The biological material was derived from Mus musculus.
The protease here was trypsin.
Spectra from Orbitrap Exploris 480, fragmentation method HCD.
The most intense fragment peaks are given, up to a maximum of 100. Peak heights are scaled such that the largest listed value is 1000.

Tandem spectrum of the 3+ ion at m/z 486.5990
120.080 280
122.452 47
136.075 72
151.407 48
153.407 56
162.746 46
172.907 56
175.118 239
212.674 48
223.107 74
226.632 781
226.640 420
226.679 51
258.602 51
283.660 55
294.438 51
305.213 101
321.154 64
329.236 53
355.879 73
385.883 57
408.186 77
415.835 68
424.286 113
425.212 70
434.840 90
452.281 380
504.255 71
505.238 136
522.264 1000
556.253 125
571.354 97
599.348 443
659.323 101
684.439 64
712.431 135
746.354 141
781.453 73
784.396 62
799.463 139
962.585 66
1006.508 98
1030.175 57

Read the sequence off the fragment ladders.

The uncharged mass of the precursor at m/z 486.5990 (3+) is 1456.775 Da.

From the C-terminus, the y series, with water plus one proton (19.018) as its origin:
y1 175.118: +156.100 = R
y3 425.212: +250.094 = maybe C + F, or S + Y; order not shown
y4 522.264: +97.052 = P
y5 659.323: +137.059 = H
y6 746.354: +87.031 = S
y8 1006.508: +260.154 = maybe F + L/I; order not shown
MH+ - last y ion: 451.27 = F with the terminal +304.21

b series, N-terminal end first, starting from the mass of a proton (1.007):
b1 452.281: +451.274 = F with the terminal +304.21
b2 599.348: +147.067 = F
b3 712.431: +113.083 = L/I
b4 799.463: +87.032 = S

These singly charged ions give only part of the sequence: [TMTpro]-FFLSHP<gap 250.094>R. Mass does not tell L from I, so L stands for either.

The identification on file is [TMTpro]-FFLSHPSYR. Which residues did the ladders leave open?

250.094 = SY (calculated 250.095)
Peptide mass: 1456.779 Da (calculated).

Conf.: high, 99%
Peaks accounted for: 120.08 (Imm-F) | 136.08 (Imm-Y) | 175.12 (y1+) | 305.21 (whole tag) | 321.15 (y2-NH3+) | 408.19 (y3-NH3+) | 424.29 (a1+) | 425.21 (y3+) | 452.28 (b1+) | 504.26 (y4-H2O+) | 505.24 (y4-NH3+) | 522.26 (y4+) | 571.35 (a2+) | 599.35 (b2+) | 659.32 (y5+) | 684.44 (a3+) | 712.43 (b3+) | 746.35 (y6+) | 781.45 (b4-H2O+) | 799.46 (b4+) | 1006.51 (y8+)